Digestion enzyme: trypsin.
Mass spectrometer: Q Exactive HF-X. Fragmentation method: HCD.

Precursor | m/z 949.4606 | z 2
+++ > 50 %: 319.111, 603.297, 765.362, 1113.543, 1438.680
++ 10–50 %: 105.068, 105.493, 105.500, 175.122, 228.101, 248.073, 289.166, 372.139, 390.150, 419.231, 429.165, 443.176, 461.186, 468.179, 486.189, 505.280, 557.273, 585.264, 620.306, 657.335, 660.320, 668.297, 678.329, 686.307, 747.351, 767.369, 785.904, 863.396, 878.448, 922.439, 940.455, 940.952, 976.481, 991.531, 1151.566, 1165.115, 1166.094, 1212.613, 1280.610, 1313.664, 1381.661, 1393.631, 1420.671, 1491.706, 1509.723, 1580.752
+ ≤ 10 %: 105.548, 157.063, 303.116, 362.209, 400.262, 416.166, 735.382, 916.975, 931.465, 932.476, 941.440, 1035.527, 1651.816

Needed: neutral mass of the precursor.
Computed: 1896.907 Da. Method: (m/z − 1.00728) × 2.

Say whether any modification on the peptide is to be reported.
Yes. The peptide carries the following: cyclisation to pyroglutamate on the N-terminus.

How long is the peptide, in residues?
The peptide has 18 residues.

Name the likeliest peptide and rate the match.
(pyro)-QTDTGVTVHLNEDGTTAR
Match probability: 0.99

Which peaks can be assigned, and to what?
y1 175.122
b4 429.165
b5-18 468.179
b5 486.189
y5 505.280
y10^2 557.273
b6 585.264
y6 620.306
y12^2 657.335
b7-18 668.297
b7 686.307
y14^2 735.382
b8-18 767.369
y15^2 785.904
y8 863.396
b9 922.439
prec-18^2 940.455
prec-17^2 940.952
y9 976.481
b10 1035.527
y10 1113.543
y11 1212.613
y12 1313.664
b13 1393.631

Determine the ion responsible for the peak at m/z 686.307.
The identity of the m/z 686.307 peak is b7: the first 7 residues (QTDTGVT), charge 1+.